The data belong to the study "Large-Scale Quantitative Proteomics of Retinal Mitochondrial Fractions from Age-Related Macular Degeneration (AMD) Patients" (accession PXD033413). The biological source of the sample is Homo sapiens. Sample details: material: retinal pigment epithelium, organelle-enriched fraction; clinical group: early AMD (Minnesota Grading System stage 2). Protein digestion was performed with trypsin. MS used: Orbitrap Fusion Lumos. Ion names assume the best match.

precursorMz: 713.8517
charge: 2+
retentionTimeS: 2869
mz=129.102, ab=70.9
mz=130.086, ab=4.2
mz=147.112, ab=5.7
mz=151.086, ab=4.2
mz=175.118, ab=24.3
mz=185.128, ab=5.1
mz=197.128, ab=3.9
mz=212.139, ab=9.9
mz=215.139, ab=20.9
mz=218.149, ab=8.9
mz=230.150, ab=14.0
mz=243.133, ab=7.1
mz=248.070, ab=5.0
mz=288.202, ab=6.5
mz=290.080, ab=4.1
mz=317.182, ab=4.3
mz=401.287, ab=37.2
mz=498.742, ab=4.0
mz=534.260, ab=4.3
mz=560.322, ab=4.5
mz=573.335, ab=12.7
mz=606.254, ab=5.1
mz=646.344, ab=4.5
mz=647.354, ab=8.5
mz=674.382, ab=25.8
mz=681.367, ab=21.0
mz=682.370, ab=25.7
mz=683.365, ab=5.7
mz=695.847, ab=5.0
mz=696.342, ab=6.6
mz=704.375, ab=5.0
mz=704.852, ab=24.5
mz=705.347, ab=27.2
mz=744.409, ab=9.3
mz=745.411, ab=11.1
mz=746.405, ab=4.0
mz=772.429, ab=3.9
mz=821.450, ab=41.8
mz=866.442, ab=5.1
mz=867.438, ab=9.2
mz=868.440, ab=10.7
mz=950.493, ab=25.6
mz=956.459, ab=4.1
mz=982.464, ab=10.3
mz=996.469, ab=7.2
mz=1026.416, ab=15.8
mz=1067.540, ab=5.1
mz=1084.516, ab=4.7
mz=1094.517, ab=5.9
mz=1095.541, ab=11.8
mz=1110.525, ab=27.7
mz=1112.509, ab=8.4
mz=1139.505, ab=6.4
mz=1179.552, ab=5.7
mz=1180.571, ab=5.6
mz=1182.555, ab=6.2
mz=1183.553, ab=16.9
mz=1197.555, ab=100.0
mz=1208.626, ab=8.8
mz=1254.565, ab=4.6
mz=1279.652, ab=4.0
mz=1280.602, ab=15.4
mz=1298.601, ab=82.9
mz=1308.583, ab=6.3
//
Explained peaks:
mz,ion
175.118,y1
288.202,y2
401.287,y3
573.335,y5
674.382,y6
821.450,y7
950.493,y8
1110.525,y9
1197.555,y10
1298.601,y11
230.150,b2
317.182,b3
606.254,b5
1026.416,b9
1139.505,b10
1179.552,y10-H2O
1280.602,y11-H2O
212.139,b2-H2O
704.852,parent-H2O^2
248.070,internal-SC[+57.0215]
290.080,internal-C[+57.0215]E
705.347,parent-H2O^2+i
Match: KTSC[+57.0215]EFTGDILR
Assignment confidence: very strong, 99%
Other candidates: none found
Molecular formula: C60H99N17O21S
Mass error: -2.4 ppm
Backbone bonds with an ion: 10 of 11
Protein: V-type proton ATPase subunit B, brain isoform (ATP6V1B2, P21281)
Protein's organism: Homo sapiens
Observed mass: 1425.689 Da